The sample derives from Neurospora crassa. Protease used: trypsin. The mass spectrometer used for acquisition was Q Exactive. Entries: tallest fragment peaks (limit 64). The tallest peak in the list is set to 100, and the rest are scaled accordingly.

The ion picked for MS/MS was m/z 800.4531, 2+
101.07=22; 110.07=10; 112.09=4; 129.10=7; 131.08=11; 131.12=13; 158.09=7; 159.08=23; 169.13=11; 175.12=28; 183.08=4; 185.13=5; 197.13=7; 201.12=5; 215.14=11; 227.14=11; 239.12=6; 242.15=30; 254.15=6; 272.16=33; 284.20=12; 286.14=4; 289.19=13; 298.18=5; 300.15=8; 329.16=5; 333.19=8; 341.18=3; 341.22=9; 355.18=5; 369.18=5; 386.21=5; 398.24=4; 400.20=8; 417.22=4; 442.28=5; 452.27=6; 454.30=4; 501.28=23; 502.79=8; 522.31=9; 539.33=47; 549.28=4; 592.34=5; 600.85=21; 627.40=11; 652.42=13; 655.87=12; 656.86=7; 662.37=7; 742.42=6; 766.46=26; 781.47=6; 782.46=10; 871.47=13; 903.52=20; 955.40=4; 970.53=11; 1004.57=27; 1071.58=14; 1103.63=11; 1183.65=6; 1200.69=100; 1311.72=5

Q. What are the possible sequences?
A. SALQPVTHNLPGPIR - 0.99

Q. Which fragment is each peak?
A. y1 (175.12) | y4 (442.28) | y5 (539.33) | y6 (652.42) | y7 (766.46) | y8 (903.52) | y8^2 (452.27) | y9 (1004.57) | y9^2 (502.79) | y10 (1103.63) | y11 (1200.69) | y11^2 (600.85) | b2 (159.08) | b3 (272.16) | b13^2 (656.86) | y1-NH3 (158.09) | y5-NH3 (522.31) | y11-NH3 (1183.65) | y12-NH3 (1311.72) | y12-H2O^2 (655.87) | b3-H2O (254.15) | a2 (131.08) | PV-CO internal (169.13) | AL internal (185.13) | PV internal (197.13) | VT internal (201.12) | TH internal (239.12) | LQ internal (242.15) | PVT internal (298.18) | PVTHN internal (549.28) | PVTHNL internal (662.37) | immonium Q (101.07) | immonium H (110.07) | immonium R-NH3 (112.09)

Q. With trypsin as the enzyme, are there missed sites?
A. There are none.

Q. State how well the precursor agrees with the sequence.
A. The mass error is +1.5 ppm, as the calculated m/z is 800.4519.

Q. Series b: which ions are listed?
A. b2, b3 and b13.